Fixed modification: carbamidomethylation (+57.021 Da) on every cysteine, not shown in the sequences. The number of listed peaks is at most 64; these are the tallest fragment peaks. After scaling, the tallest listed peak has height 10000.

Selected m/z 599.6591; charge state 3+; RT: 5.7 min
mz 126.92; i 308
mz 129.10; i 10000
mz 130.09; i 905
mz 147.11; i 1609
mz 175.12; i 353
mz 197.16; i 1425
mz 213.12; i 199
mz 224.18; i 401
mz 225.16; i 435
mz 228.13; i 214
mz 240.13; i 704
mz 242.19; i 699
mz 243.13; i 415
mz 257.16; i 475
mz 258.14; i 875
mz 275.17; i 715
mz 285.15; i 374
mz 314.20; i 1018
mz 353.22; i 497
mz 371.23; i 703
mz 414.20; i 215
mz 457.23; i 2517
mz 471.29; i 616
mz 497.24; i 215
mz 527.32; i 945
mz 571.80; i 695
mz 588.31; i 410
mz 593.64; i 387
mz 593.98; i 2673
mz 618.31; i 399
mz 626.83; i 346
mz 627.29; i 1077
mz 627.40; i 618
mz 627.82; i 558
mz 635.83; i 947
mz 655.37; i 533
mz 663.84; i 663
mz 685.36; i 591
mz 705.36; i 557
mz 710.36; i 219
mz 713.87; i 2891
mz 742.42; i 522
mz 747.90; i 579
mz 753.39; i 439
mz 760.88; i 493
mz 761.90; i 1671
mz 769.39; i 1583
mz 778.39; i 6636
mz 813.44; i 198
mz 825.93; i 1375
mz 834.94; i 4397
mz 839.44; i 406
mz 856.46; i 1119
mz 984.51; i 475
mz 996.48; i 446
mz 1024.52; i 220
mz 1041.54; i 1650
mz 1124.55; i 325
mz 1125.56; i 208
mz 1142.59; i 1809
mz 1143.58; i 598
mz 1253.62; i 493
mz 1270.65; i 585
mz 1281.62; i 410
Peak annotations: 129.10 = y_1-H2O | 778.39 = y_14++ | 834.94 = y_15++ | 713.87 = y_13++ | 593.98 = precursor-NH3+++ | 1142.59 = y_10 | 761.90 = b_14++ | 1041.54 = y_9 | 147.11 = y_1 | 769.39 = y_14-H2O++ | 825.93 = b_15++ | 856.46 = y_7 | 314.20 = y_5++ | 635.83 = y_11++ | 527.32 = b_5 | 130.09 = y_1-NH3 | 258.14 = y_2-NH3 | 275.17 = y_2 | 371.23 = b_3 | 242.19 = b_2 | 571.80 = y_10++ | 663.84 = b_12++ | 627.40 = y_5 | 471.29 = y_4 | 685.36 = y_12++ | 1270.65 = y_11 | 705.36 = y_13-NH3++ | 655.37 = b_6 | 742.42 = y_6 | 353.22 = b_3-H2O | 1253.62 = y_11-NH3 | 257.16 = y_2-H2O | 984.51 = y_8 | 753.39 = b_14-NH3++ | 225.16 = b_2-NH3 | 243.13 = internal-IE | 839.44 = y_7-NH3 | 224.18 = b_2-H2O | 285.15 = internal-GVQ | 626.83 = y_11-H2O++ | 1024.52 = y_9-NH3 | 414.20 = internal-EGVQ | 228.13 = internal-VQ | 1125.56 = y_10-NH3
Putative peptide: KIEGVQTGQNDRPVQK (confidence 0.99)
Modified residues: none
Molecular formula: C75H129N25O26
Monoisotopic mass: 1795.9541 Da
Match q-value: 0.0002
Residues the ladder does not order: P13-V14

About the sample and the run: Proteolysis: trypsin. Fragmentation was done with HCD.